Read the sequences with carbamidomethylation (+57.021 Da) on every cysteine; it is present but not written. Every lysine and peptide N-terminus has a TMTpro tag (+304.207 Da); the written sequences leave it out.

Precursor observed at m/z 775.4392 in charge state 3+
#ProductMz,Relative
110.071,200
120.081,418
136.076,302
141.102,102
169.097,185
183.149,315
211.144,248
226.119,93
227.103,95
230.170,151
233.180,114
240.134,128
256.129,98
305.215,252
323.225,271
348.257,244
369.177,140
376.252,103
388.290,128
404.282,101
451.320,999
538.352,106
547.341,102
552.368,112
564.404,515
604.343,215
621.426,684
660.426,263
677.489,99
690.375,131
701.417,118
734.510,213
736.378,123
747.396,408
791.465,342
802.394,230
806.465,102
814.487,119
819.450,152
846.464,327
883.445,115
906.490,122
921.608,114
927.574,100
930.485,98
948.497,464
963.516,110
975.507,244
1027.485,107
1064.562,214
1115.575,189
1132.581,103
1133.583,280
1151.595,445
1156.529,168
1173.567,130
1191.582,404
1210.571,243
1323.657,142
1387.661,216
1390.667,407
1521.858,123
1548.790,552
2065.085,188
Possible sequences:
  ELLMN(+0.98)GTSPAAEAIGLK (prob. 99%)
Mods: deamidation on N5
Chemical formula: C90[13C]14H176N20[15N]4O32S
Precursor error: +0.1 ppm
Share of listed intensity explained: 34%
Identified fragments: [(451.320, "y(1) +K"), (564.404, "y(2) +L"), (621.426, "y(3) +G"), (734.510, "y(4) +I"), (547.341, "b(2) +EL"), (660.426, "b(3) +L"), (791.465, "b(4) +M"), (906.490, "b(5) +N(+0.98)"), (963.516, "b(6) +G"), (1064.562, "b(7) +T"), (1151.595, "b(8) +S"), (1133.583, "b(8)-H2O"), (240.134, "int PAA"), (256.129, "int SPA"), (369.177, "int PAAE"), (305.215, "cleaved tag")]

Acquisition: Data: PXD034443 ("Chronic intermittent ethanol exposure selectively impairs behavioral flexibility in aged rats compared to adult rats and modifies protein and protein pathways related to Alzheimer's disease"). The specimen is from Rattus norvegicus. Sample conditions: material: hippocampus; time: aged (70 weeks old at start); tmt mix: ethanol gavage and water gavage rats; fraction: 2. Proteolytic enzyme: trypsin. Recorded on Q Exactive HF.